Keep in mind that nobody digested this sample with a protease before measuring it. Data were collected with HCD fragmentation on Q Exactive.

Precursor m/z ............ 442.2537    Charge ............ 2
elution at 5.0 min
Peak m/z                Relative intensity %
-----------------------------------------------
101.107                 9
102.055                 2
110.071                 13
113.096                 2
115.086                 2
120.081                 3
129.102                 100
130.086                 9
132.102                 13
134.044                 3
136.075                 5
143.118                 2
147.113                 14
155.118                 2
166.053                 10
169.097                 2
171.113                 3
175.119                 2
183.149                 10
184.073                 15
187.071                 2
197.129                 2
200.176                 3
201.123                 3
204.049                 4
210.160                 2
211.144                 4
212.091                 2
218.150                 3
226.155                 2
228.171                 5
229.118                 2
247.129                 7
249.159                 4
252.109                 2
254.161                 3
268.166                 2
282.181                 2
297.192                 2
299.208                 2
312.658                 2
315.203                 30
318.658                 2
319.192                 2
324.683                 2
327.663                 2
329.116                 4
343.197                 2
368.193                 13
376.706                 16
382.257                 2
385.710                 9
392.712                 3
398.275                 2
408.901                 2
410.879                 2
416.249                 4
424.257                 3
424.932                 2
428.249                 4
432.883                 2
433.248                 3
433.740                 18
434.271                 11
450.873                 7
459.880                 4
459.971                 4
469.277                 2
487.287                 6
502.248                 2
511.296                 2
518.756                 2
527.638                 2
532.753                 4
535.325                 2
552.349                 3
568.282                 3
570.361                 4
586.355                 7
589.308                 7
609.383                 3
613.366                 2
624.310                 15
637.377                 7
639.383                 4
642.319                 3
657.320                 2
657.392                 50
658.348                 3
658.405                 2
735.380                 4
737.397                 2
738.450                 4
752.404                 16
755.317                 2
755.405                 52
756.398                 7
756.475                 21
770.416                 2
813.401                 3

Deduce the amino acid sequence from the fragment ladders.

In neutral form, the 2+ precursor at m/z 442.2537 has a mass of 882.493 Da.

y ions: C-terminus first, starting mass water plus a proton (19.018):
y1 132.102: +113.084 = L/I
y2 247.129: +115.027 = D
y? 502.248: +255.119 = residues left unassigned
y? 658.348: +156.100 = R
y? 755.405: +97.057 = P
From the last y ion to the whole peptide (MH+): 128.10 = K

b ladder from the N-terminus, baseline proton = 1.007:
b2 226.155: +225.148 = a gap that could be K + P
b3 382.257: +156.102 = R
b? 637.377: +255.120 = residues left unassigned
b? 752.404: +115.027 = D
The last b ion falls 113.09 short of MH+ minus water, which corresponds to L/I

These singly charged ions give only part of the sequence: KPR[255.120 Da]DL. Each L may be isoleucine.

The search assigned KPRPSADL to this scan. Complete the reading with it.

PSA weighs 255.122, for the gap of 255.120.
Whole peptide: calculated 882.492 Da, measured 882.493.

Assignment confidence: fairly confident, 95%
Interpreted peaks: a1 101.11, y1 132.10, b2 226.16, y2-H2O 229.12, y2 247.13, b6++ 319.19, b7-NH3++ 368.19, b7++ 376.71, b3 382.26, parent-H2O++ 433.25, parent-NH3++ 433.74, y5 502.25, a6 609.38, int(PRPSAD) 624.31, b6 637.38, y6 658.35, b7-NH3 735.38, y7-H2O 737.40, b7 752.40, y7 755.41
Likely co-fragmented peptide: KVAVATPAK, 2+, precursor 442.78. Ions: y1 147.11, y2 218.15, b2 228.17, b3 299.21, y3 315.20, b4 398.28, y4 416.25, y5 487.29, b6 570.36, y6 586.36, y7 657.39, b8 738.45